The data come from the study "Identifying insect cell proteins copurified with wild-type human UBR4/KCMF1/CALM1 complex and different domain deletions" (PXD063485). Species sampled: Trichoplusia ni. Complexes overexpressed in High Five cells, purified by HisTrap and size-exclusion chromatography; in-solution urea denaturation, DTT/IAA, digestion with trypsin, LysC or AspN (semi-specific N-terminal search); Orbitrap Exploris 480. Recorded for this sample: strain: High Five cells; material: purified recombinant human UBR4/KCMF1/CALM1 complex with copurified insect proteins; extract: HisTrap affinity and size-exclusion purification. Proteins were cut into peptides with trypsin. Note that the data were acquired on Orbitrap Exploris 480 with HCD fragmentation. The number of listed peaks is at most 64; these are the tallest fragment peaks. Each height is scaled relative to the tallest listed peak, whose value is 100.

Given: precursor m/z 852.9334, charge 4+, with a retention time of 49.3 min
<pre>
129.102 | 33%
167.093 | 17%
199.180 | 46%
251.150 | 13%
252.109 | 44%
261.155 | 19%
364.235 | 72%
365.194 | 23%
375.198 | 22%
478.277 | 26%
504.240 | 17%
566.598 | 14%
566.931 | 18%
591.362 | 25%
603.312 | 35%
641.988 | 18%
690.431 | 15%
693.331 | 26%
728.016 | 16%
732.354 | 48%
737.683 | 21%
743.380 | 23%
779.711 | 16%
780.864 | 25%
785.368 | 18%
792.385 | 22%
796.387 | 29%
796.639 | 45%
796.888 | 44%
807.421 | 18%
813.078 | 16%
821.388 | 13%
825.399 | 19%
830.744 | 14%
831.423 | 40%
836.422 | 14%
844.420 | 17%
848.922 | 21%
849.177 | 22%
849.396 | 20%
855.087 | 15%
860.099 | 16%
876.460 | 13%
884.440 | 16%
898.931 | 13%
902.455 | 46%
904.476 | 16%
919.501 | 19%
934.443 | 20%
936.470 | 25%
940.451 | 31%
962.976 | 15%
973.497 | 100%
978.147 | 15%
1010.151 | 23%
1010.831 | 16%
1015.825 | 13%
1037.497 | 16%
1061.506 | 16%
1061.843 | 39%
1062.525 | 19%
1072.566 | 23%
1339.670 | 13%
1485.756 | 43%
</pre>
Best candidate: LIHNLVNDQHTNSDH(cam)KPTNTVAAVEVENNK (uncertain); LIHNLVNDQHTNSDHK(cam)PTNTVAAVEVENNK (outside chance); LIHNLVNDQH(cam)TNSDHKPTNTVAAVEVENNK (outside chance); LIHNLVNDQHTNSD(cam)HKPTNTVAAVEVENNK (outside chance)
Observed mass: 3407.704 Da
Matched peaks (top candidate): {"y_2": 261.16, "y_3": 375.20, "y_4": 504.24, "y_5": 603.31, "y_6": 732.35, "y_7": 831.42, "y_8": 902.46, "y_9": 973.50, "y_10": 1072.57, "y_14": 1485.76, "y_14++": 743.38, "y_15++": 807.42, "y_16++": 904.48, "y_19++": 1062.53, "y_22+++": 830.74, "y_27+++": 1015.83, "y_28++++": 796.39, "b_3": 364.24, "b_4": 478.28, "b_5": 591.36, "b_6": 690.43, "b_8": 919.50, "b_16+++": 641.99, "b_20+++": 779.71, "b_22+++": 836.42, "b_23+++": 860.10, "y_1-H2O": 129.10, "y_8-H2O": 884.44, "b_14-H2O++": 792.39, "a_2": 199.18, "internal-IH": 251.15, "internal-HN": 252.11, "internal-IHN": 365.19, "y_28++++ isotope": 796.64, "y_28++++ 2nd isotope": 796.89}